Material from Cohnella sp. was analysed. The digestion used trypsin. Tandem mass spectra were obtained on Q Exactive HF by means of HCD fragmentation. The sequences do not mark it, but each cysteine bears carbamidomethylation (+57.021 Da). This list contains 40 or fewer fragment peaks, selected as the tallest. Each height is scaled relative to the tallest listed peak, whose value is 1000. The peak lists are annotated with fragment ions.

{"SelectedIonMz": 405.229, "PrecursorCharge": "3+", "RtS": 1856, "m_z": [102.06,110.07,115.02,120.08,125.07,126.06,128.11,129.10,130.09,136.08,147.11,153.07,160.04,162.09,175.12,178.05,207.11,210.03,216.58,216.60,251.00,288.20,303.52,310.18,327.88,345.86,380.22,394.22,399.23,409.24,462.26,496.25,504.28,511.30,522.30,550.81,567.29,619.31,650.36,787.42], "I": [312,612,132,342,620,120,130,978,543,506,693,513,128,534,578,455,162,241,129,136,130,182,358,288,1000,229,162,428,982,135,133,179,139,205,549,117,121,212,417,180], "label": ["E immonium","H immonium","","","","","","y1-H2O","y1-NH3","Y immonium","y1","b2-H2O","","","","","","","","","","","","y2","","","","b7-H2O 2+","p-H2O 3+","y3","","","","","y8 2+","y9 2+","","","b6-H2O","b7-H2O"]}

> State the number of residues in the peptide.
Residues: 10.

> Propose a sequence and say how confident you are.
* (ac)-AGVRLEHVYK: high, 98%